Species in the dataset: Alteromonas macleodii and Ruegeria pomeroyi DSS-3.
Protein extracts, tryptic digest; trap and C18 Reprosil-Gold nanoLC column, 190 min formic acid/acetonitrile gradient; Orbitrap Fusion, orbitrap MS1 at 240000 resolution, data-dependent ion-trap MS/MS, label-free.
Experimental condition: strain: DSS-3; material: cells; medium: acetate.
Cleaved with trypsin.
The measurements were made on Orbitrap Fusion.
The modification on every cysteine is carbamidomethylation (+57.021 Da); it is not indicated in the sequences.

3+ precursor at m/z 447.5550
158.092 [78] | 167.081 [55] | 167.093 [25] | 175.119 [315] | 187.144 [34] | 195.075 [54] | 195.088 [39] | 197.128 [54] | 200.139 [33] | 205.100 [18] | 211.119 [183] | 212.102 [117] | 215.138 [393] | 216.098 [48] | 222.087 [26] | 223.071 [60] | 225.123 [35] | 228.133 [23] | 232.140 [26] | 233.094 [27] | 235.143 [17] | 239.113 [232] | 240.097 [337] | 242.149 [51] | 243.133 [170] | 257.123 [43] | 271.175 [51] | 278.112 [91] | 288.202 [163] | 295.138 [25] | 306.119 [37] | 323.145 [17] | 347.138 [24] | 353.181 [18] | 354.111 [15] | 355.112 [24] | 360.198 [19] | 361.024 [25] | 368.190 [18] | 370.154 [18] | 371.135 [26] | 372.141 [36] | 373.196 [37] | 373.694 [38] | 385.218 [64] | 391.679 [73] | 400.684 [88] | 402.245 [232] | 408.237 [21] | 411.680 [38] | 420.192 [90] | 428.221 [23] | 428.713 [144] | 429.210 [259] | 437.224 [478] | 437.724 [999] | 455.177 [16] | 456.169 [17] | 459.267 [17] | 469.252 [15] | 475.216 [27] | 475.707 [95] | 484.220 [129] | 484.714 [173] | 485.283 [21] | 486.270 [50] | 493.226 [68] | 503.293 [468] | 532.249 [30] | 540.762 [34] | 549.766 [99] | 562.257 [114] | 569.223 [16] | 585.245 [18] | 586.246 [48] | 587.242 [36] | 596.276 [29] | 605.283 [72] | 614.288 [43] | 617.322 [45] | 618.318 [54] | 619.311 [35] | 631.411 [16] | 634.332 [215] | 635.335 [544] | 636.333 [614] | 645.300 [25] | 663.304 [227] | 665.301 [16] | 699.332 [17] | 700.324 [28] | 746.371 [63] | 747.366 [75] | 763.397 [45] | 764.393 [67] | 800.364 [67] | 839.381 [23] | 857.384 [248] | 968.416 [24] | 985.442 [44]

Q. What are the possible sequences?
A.
- LEIQGHTDSQGR: very strong, 99%

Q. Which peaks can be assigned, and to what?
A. 158.09 -> y1-NH3+, 175.12 -> y1+, 215.14 -> a2+, 225.12 -> b2-H2O+, 232.14 -> y2+, 243.13 -> b2+, 323.15 -> internal QGH, 360.20 -> y3+, 391.68 -> y7-H2O++, 400.68 -> y7++, 420.19 -> y8-H2O++, 484.22 -> y9-H2O++, 484.71 -> y9-NH3++, 493.23 -> y9++, 540.76 -> y10-H2O++, 549.77 -> y10++, 562.26 -> y5+, 605.28 -> y11-H2O++, 614.29 -> y11++, 645.30 -> y6-H2O+, 663.30 -> y6+, 800.36 -> y7+, 839.38 -> y8-H2O+, 857.38 -> y8+, 968.42 -> y9-NH3+, 985.44 -> y9+

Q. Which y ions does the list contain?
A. y1, y2, y3, y5, y6, y7, y8, y9, y10 and y11.

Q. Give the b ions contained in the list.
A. b2.

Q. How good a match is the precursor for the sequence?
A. Against the calculated m/z of 447.5566, the error is -3.6 ppm.

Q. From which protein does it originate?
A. OmpA domain protein (SPO3631, Q5LMD3, Ruegeria pomeroyi), residues 529 to 540.